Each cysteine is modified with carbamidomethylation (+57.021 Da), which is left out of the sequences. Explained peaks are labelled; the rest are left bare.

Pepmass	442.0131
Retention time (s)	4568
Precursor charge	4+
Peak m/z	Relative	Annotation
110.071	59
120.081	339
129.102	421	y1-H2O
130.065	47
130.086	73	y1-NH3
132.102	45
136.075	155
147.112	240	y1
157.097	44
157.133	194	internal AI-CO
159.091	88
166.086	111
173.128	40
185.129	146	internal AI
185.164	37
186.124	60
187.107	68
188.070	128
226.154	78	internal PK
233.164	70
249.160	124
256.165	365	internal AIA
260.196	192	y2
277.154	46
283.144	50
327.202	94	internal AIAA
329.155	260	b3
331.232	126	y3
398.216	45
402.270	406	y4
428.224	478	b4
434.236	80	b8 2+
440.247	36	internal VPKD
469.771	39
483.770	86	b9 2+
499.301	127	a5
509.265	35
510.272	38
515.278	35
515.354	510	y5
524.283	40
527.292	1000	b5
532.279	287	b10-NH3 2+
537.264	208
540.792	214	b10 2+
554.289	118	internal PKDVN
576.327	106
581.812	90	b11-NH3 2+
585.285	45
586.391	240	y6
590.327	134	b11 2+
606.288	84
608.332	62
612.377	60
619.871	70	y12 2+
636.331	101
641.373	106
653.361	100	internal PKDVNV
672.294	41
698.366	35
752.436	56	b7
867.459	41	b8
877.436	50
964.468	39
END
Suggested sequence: RGDVVPKDVNVAIAAIK, probability 99%
PTMs: none | Monoisotopic mass: 1764.0258 Da | Explained intensity: 70% | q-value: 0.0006 | Peptide ends: one end was not made by the enzyme

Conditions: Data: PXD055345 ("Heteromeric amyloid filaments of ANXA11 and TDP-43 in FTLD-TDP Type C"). Organism(s): Homo sapiens. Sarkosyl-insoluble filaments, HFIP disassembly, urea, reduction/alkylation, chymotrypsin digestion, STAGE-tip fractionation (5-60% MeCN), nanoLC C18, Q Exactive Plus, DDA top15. Experimental condition: material: prefrontal cortex, sarkosyl-insoluble filament extract; clinical group: FTLD-TDP type C; extract: sarkosyl-insoluble, chymotrypsin digest; fraction: 4. For digestion, chymotrypsin was used. Fragmentation was carried out by HCD, with Q Exactive Plus as the instrument.